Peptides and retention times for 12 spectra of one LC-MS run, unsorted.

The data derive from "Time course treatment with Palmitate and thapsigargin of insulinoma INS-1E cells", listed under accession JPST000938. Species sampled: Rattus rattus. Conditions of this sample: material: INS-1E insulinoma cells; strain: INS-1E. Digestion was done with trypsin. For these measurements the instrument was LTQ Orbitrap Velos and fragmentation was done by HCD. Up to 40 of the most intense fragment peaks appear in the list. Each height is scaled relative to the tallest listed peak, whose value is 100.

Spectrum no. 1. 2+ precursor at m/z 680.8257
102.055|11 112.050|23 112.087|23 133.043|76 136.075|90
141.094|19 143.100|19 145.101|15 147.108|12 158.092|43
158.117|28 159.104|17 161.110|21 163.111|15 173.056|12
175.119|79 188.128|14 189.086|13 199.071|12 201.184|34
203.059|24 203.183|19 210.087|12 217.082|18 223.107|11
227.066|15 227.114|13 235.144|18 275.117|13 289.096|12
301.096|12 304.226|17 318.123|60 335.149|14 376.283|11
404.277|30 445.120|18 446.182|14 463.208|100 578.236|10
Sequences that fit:
  [iTRAQ8plex]-VYSEDGAC[Carbamidomethyl]R (99%)
Annotated peaks:
102.055|11 [imm E] 112.050|23 [unassigned] 112.087|23 [imm R-NH3] 133.043|76 [imm C(cam)] 136.075|90 [imm Y]
141.094|19 [unassigned] 143.100|19 [unassigned] 145.101|15 [unassigned] 147.108|12 [unassigned] 158.092|43 [y1-NH3]
158.117|28 [unassigned] 159.104|17 [unassigned] 161.110|21 [unassigned] 163.111|15 [unassigned] 173.056|12 [internal DG]
175.119|79 [y1] 188.128|14 [unassigned] 189.086|13 [internal SE-CO] 199.071|12 [internal SE-H2O] 201.184|34 [unassigned]
203.059|24 [unassigned] 203.183|19 [unassigned] 210.087|12 [unassigned] 217.082|18 [internal SE] 223.107|11 [unassigned]
227.066|15 [unassigned] 227.114|13 [unassigned] 235.144|18 [unassigned] 275.117|13 [unassigned] 289.096|12 [internal GAC[Carbamidomethyl]]
301.096|12 [unassigned] 304.226|17 [unassigned] 318.123|60 [y2-NH3] 335.149|14 [y2] 376.283|11 [a1]
404.277|30 [b1] 445.120|18 [unassigned] 446.182|14 [y4-NH3] 463.208|100 [y4] 578.236|10 [y5]
RT (min): 14.1

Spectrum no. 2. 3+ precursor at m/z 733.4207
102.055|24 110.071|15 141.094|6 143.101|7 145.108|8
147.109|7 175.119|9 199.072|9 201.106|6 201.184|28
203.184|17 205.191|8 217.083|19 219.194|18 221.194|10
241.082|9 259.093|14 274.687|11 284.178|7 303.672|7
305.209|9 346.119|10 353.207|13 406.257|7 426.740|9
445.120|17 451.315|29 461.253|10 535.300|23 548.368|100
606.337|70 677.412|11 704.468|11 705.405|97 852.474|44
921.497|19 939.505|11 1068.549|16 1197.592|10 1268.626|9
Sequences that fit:
  [iTRAQ8plex]-TEAVFSEEALIGVPK[iTRAQ8plex] (99%)
Annotated peaks:
102.055|24 [imm E] 110.071|15 [unassigned] 141.094|6 [unassigned] 143.101|7 [unassigned] 145.108|8 [unassigned]
147.109|7 [unassigned] 175.119|9 [unassigned] 199.072|9 [internal SE-H2O] 201.106|6 [unassigned] 201.184|28 [unassigned]
203.184|17 [unassigned] 205.191|8 [unassigned] 217.083|19 [internal SE] 219.194|18 [unassigned] 221.194|10 [unassigned]
241.082|9 [internal EE-H2O] 259.093|14 [internal EE] 274.687|11 [y2^2] 284.178|7 [unassigned] 303.672|7 [unassigned]
305.209|9 [whole tag] 346.119|10 [internal SEE] 353.207|13 [unassigned] 406.257|7 [b1] 426.740|9 [unassigned]
445.120|17 [unassigned] 451.315|29 [y1] 461.253|10 [unassigned] 535.300|23 [b2] 548.368|100 [y2]
606.337|70 [b3] 677.412|11 [a4] 704.468|11 [unassigned] 705.405|97 [b4] 852.474|44 [b5]
921.497|19 [b6-H2O] 939.505|11 [b6] 1068.549|16 [b7] 1197.592|10 [b8] 1268.626|9 [b9]
RT (min): 73.4

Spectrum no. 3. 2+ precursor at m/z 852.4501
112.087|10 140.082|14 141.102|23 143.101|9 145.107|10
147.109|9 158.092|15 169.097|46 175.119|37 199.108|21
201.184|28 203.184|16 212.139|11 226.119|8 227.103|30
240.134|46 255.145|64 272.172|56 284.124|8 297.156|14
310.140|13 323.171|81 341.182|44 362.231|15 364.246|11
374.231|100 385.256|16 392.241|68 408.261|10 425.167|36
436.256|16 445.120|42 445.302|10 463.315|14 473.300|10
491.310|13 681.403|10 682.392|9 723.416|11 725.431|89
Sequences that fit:
  [iTRAQ8plex]-SVPEM[Oxidation]DPAATIPR (99%)
Annotated peaks:
112.087|10 [imm R-NH3] 140.082|14 [unassigned] 141.102|23 [unassigned] 143.101|9 [unassigned] 145.107|10 [unassigned]
147.109|9 [unassigned] 158.092|15 [y1-NH3] 169.097|46 [unassigned] 175.119|37 [y1] 199.108|21 [unassigned]
201.184|28 [unassigned] 203.184|16 [unassigned] 212.139|11 [unassigned] 226.119|8 [unassigned] 227.103|30 [unassigned]
240.134|46 [internal PAA] 255.145|64 [y2-NH3] 272.172|56 [y2] 284.124|8 [internal DPA] 297.156|14 [unassigned]
310.140|13 [unassigned] 323.171|81 [unassigned] 341.182|44 [internal PAAT] 362.231|15 [unassigned] 364.246|11 [a1]
374.231|100 [unassigned] 385.256|16 [y3] 392.241|68 [b1] 408.261|10 [unassigned] 425.167|36 [unassigned]
436.256|16 [unassigned] 445.120|42 [unassigned] 445.302|10 [unassigned] 463.315|14 [a2] 473.300|10 [b2-H2O]
491.310|13 [b2] 681.403|10 [unassigned] 682.392|9 [unassigned] 723.416|11 [unassigned] 725.431|89 [y7]
RT (min): 47.1

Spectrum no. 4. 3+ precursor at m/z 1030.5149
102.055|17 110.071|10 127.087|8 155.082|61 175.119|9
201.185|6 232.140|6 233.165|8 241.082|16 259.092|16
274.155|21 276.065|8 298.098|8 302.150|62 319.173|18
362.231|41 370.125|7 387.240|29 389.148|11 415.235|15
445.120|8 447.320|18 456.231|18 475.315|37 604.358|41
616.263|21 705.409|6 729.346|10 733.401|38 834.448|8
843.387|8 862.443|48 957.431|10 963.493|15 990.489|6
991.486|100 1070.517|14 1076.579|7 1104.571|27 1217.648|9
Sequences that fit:
  [iTRAQ8plex]-GIEEEEILPGFILC[Carbamidomethyl]DLNNLC[Carbamidomethyl]HSGR (99%)
Annotated peaks:
102.055|17 [imm E] 110.071|10 [imm H] 127.087|8 [internal PG-CO] 155.082|61 [internal PG] 175.119|9 [y1]
201.185|6 [unassigned] 232.140|6 [y2] 233.165|8 [unassigned] 241.082|16 [internal EE-H2O] 259.092|16 [internal EE]
274.155|21 [unassigned] 276.065|8 [internal C[Carbamidomethyl]D] 298.098|8 [internal C[Carbamidomethyl]H] 302.150|62 [internal PGF] 319.173|18 [y3]
362.231|41 [b1] 370.125|7 [unassigned] 387.240|29 [unassigned] 389.148|11 [internal LC[Carbamidomethyl]D] 415.235|15 [internal LPGF]
445.120|8 [unassigned] 447.320|18 [a2] 456.231|18 [y4] 475.315|37 [b2] 604.358|41 [b3]
616.263|21 [y5] 705.409|6 [a4] 729.346|10 [y6] 733.401|38 [b4] 834.448|8 [a5]
843.387|8 [y7] 862.443|48 [b5] 957.431|10 [y8] 963.493|15 [a6] 990.489|6 [unassigned]
991.486|100 [b6] 1070.517|14 [y9] 1076.579|7 [a7] 1104.571|27 [b7] 1217.648|9 [b8]
RT (min): 89.6

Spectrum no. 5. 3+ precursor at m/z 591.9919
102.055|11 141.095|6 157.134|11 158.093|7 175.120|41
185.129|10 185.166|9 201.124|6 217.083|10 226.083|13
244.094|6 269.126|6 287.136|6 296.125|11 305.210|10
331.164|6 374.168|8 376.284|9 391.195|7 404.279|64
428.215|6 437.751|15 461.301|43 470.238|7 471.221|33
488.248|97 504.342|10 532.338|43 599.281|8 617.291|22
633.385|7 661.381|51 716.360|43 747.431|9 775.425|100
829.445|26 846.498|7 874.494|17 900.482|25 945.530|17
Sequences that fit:
  [iTRAQ8plex]-VGAENVAIVEPSER (99%)
Annotated peaks:
102.055|11 [imm E] 141.095|6 [unassigned] 157.134|11 [internal AI-CO] 158.093|7 [y1-NH3] 175.120|41 [y1]
185.129|10 [internal AI] 185.166|9 [unassigned] 201.124|6 [unassigned] 217.083|10 [internal SE] 226.083|13 [internal EN-H2O]
244.094|6 [internal EN] 269.126|6 [unassigned] 287.136|6 [y2-NH3] 296.125|11 [unassigned] 305.210|10 [whole tag]
331.164|6 [unassigned] 374.168|8 [y3-NH3] 376.284|9 [a1] 391.195|7 [y3] 404.279|64 [b1]
428.215|6 [unassigned] 437.751|15 [unassigned] 461.301|43 [b2] 470.238|7 [y4-H2O] 471.221|33 [y4-NH3]
488.248|97 [y4] 504.342|10 [a3] 532.338|43 [b3] 599.281|8 [y5-H2O] 617.291|22 [y5]
633.385|7 [a4] 661.381|51 [b4] 716.360|43 [y6] 747.431|9 [a5] 775.425|100 [b5]
829.445|26 [y7] 846.498|7 [a6] 874.494|17 [b6] 900.482|25 [y8] 945.530|17 [b7]
RT (min): 52.4

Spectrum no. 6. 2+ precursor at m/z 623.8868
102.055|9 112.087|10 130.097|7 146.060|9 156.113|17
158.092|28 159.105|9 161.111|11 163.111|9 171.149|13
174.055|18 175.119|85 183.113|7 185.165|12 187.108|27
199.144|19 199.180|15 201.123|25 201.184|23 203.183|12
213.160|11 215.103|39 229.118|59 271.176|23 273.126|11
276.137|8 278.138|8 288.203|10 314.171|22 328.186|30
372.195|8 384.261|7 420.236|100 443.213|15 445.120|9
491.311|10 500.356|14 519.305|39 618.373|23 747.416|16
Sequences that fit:
  [iTRAQ8plex]-DVVEVLLR (99%)
Annotated peaks:
102.055|9 [imm E] 112.087|10 [imm R-NH3] 130.097|7 [unassigned] 146.060|9 [unassigned] 156.113|17 [unassigned]
158.092|28 [y1-NH3] 159.105|9 [unassigned] 161.111|11 [unassigned] 163.111|9 [unassigned] 171.149|13 [internal VV-CO]
174.055|18 [unassigned] 175.119|85 [y1] 183.113|7 [unassigned] 185.165|12 [internal VL-CO] 187.108|27 [unassigned]
199.144|19 [internal VV] 199.180|15 [unassigned] 201.123|25 [internal VE-CO] 201.184|23 [unassigned] 203.183|12 [unassigned]
213.160|11 [internal VL] 215.103|39 [unassigned] 229.118|59 [internal VE] 271.176|23 [y2-NH3] 273.126|11 [unassigned]
276.137|8 [unassigned] 278.138|8 [unassigned] 288.203|10 [y2] 314.171|22 [unassigned] 328.186|30 [internal VVE]
372.195|8 [unassigned] 384.261|7 [y3-NH3] 420.236|100 [b1] 443.213|15 [unassigned] 445.120|9 [unassigned]
491.311|10 [a2] 500.356|14 [y4] 519.305|39 [b2] 618.373|23 [b3] 747.416|16 [b4]
RT (min): 72.1

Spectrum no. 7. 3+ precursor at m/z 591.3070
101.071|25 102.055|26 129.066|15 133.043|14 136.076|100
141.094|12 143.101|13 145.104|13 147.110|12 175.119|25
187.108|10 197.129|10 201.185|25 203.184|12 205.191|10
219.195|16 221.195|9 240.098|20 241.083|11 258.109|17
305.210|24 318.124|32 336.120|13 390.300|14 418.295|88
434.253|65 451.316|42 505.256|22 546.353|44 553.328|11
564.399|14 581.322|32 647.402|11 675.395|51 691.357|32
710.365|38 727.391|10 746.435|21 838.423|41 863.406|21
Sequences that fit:
  [iTRAQ8plex]-IQEAYGDVSGLC[Carbamidomethyl]R (90%)
Annotated peaks:
101.071|25 [imm Q] 102.055|26 [imm E] 129.066|15 [unassigned] 133.043|14 [imm C(cam)] 136.076|100 [imm Y]
141.094|12 [unassigned] 143.101|13 [unassigned] 145.104|13 [unassigned] 147.110|12 [unassigned] 175.119|25 [y1]
187.108|10 [internal VS] 197.129|10 [unassigned] 201.185|25 [unassigned] 203.184|12 [unassigned] 205.191|10 [unassigned]
219.195|16 [unassigned] 221.195|9 [unassigned] 240.098|20 [internal QE-H2O] 241.083|11 [unassigned] 258.109|17 [internal QE]
305.210|24 [whole tag] 318.124|32 [y2-NH3] 336.120|13 [internal YGD] 390.300|14 [a1] 418.295|88 [b1]
434.253|65 [unassigned] 451.316|42 [unassigned] 505.256|22 [y4] 546.353|44 [b2] 553.328|11 [unassigned]
564.399|14 [unassigned] 581.322|32 [unassigned] 647.402|11 [a3] 675.395|51 [b3] 691.357|32 [y6]
710.365|38 [unassigned] 727.391|10 [unassigned] 746.435|21 [b4] 838.423|41 [unassigned] 863.406|21 [y8]
RT (min): 65.0

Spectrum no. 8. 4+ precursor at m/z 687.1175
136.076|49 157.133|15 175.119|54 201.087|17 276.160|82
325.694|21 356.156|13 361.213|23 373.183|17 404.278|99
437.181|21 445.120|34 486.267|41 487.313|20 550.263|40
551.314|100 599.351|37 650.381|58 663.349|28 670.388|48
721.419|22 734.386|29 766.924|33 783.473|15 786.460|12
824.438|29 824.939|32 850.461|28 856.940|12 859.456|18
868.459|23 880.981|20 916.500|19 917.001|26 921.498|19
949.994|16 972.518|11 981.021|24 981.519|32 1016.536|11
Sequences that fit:
  [iTRAQ8plex]-VM[Oxidation]VAEALDISRETYLAILM[Oxidation]DR (99%)
Annotated peaks:
136.076|49 [imm Y] 157.133|15 [unassigned] 175.119|54 [y1] 201.087|17 [internal AE] 276.160|82 [unassigned]
325.694|21 [unassigned] 356.156|13 [unassigned] 361.213|23 [unassigned] 373.183|17 [y3-CH4SO] 404.278|99 [b1]
437.181|21 [y3] 445.120|34 [unassigned] 486.267|41 [y4-CH4SO] 487.313|20 [b2-CH4SO] 550.263|40 [y4]
551.314|100 [b2] 599.351|37 [y5-CH4SO] 650.381|58 [b3] 663.349|28 [y5] 670.388|48 [y6-CH4SO]
721.419|22 [b4] 734.386|29 [y6] 766.924|33 [unassigned] 783.473|15 [y7-CH4SO] 786.460|12 [b5-CH4SO]
824.438|29 [unassigned] 824.939|32 [unassigned] 850.461|28 [b5] 856.940|12 [unassigned] 859.456|18 [b13-H2O^2]
868.459|23 [b13^2] 880.981|20 [unassigned] 916.500|19 [unassigned] 917.001|26 [unassigned] 921.498|19 [b6]
949.994|16 [b14^2] 972.518|11 [unassigned] 981.021|24 [unassigned] 981.519|32 [unassigned] 1016.536|11 [unassigned]
RT (min): 87.1

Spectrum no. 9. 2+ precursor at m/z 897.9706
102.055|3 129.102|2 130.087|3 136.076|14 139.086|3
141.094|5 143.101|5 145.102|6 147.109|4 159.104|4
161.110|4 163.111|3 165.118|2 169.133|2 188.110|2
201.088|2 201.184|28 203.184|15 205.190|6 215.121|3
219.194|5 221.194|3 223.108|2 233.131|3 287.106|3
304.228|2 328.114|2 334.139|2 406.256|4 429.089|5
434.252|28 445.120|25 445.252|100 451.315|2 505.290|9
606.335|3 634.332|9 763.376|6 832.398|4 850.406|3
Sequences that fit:
  [iTRAQ8plex]-EAEESYM[Oxidation]LAK[iTRAQ8plex] (99%)
Annotated peaks:
102.055|3 [imm E] 129.102|2 [unassigned] 130.087|3 [unassigned] 136.076|14 [imm Y] 139.086|3 [unassigned]
141.094|5 [unassigned] 143.101|5 [unassigned] 145.102|6 [unassigned] 147.109|4 [unassigned] 159.104|4 [unassigned]
161.110|4 [unassigned] 163.111|3 [unassigned] 165.118|2 [unassigned] 169.133|2 [unassigned] 188.110|2 [unassigned]
201.088|2 [unassigned] 201.184|28 [unassigned] 203.184|15 [unassigned] 205.190|6 [unassigned] 215.121|3 [unassigned]
219.194|5 [unassigned] 221.194|3 [unassigned] 223.108|2 [unassigned] 233.131|3 [unassigned] 287.106|3 [unassigned]
304.228|2 [unassigned] 328.114|2 [unassigned] 334.139|2 [unassigned] 406.256|4 [a1] 429.089|5 [unassigned]
434.252|28 [b1] 445.120|25 [unassigned] 445.252|100 [unassigned] 451.315|2 [y1] 505.290|9 [b2]
606.335|3 [a3] 634.332|9 [b3] 763.376|6 [b4] 832.398|4 [b5-H2O] 850.406|3 [b5]
RT (min): 44.6

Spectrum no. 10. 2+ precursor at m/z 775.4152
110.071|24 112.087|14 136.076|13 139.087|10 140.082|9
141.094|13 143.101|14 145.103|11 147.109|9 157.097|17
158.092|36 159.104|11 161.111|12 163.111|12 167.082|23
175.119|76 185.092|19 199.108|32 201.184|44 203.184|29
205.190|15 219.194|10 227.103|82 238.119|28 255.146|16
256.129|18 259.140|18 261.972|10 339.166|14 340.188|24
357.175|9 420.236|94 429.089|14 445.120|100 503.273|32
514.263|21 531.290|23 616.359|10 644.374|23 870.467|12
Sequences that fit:
  [iTRAQ8plex]-DM[Oxidation]LPELPSATR (99%)
Annotated peaks:
110.071|24 [unassigned] 112.087|14 [imm R-NH3] 136.076|13 [unassigned] 139.087|10 [unassigned] 140.082|9 [unassigned]
141.094|13 [unassigned] 143.101|14 [unassigned] 145.103|11 [unassigned] 147.109|9 [unassigned] 157.097|17 [unassigned]
158.092|36 [y1-NH3] 159.104|11 [unassigned] 161.111|12 [unassigned] 163.111|12 [unassigned] 167.082|23 [unassigned]
175.119|76 [y1] 185.092|19 [unassigned] 199.108|32 [unassigned] 201.184|44 [unassigned] 203.184|29 [unassigned]
205.190|15 [unassigned] 219.194|10 [unassigned] 227.103|82 [unassigned] 238.119|28 [internal PSA-H2O] 255.146|16 [unassigned]
256.129|18 [internal PSA] 259.140|18 [y2-NH3] 261.972|10 [unassigned] 339.166|14 [unassigned] 340.188|24 [internal LPE]
357.175|9 [internal PSAT] 420.236|94 [b1] 429.089|14 [unassigned] 445.120|100 [unassigned] 503.273|32 [b2-CH4SO]
514.263|21 [y5-NH3] 531.290|23 [y5] 616.359|10 [b3-CH4SO] 644.374|23 [y6] 870.467|12 [y8]
RT (min): 54.5

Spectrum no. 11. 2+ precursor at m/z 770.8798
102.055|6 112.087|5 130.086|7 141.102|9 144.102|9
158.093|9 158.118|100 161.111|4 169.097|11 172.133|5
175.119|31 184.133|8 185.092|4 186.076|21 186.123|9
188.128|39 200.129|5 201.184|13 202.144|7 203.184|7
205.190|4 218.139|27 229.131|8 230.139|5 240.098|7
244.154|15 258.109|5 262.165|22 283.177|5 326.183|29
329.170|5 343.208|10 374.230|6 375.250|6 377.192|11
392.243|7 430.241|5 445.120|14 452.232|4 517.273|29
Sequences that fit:
  [iTRAQ8plex]-SM[Oxidation]EQLDSSPAR (99%)
Annotated peaks:
102.055|6 [imm E] 112.087|5 [imm R-NH3] 130.086|7 [unassigned] 141.102|9 [unassigned] 144.102|9 [unassigned]
158.093|9 [y1-NH3] 158.118|100 [unassigned] 161.111|4 [unassigned] 169.097|11 [unassigned] 172.133|5 [unassigned]
175.119|31 [y1] 184.133|8 [unassigned] 185.092|4 [unassigned] 186.076|21 [unassigned] 186.123|9 [unassigned]
188.128|39 [unassigned] 200.129|5 [unassigned] 201.184|13 [unassigned] 202.144|7 [unassigned] 203.184|7 [unassigned]
205.190|4 [unassigned] 218.139|27 [unassigned] 229.131|8 [y2-NH3] 230.139|5 [unassigned] 240.098|7 [unassigned]
244.154|15 [unassigned] 258.109|5 [unassigned] 262.165|22 [unassigned] 283.177|5 [unassigned] 326.183|29 [y3-NH3]
329.170|5 [unassigned] 343.208|10 [y3] 374.230|6 [unassigned] 375.250|6 [unassigned] 377.192|11 [unassigned]
392.243|7 [b1] 430.241|5 [y4] 445.120|14 [unassigned] 452.232|4 [unassigned] 517.273|29 [y5]
RT (min): 12.8

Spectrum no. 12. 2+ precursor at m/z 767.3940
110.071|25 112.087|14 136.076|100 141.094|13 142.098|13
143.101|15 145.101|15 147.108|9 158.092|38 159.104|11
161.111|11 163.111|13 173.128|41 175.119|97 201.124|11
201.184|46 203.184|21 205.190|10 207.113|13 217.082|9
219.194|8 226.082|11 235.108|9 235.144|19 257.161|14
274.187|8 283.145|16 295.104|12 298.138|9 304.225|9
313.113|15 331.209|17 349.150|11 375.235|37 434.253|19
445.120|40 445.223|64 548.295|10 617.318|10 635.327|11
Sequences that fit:
  [iTRAQ8plex]-ENSFYVDTVR (99%)
Annotated peaks:
110.071|25 [unassigned] 112.087|14 [imm R-NH3] 136.076|100 [imm Y] 141.094|13 [unassigned] 142.098|13 [unassigned]
143.101|15 [unassigned] 145.101|15 [unassigned] 147.108|9 [unassigned] 158.092|38 [y1-NH3] 159.104|11 [unassigned]
161.111|11 [unassigned] 163.111|13 [unassigned] 173.128|41 [unassigned] 175.119|97 [y1] 201.124|11 [unassigned]
201.184|46 [unassigned] 203.184|21 [unassigned] 205.190|10 [unassigned] 207.113|13 [unassigned] 217.082|9 [unassigned]
219.194|8 [unassigned] 226.082|11 [unassigned] 235.108|9 [unassigned] 235.144|19 [unassigned] 257.161|14 [y2-NH3]
274.187|8 [y2] 283.145|16 [unassigned] 295.104|12 [unassigned] 298.138|9 [unassigned] 304.225|9 [unassigned]
313.113|15 [unassigned] 331.209|17 [unassigned] 349.150|11 [internal NSF] 375.235|37 [y3] 434.253|19 [b1]
445.120|40 [unassigned] 445.223|64 [unassigned] 548.295|10 [b2] 617.318|10 [b3-H2O] 635.327|11 [b3]
RT (min): 52.3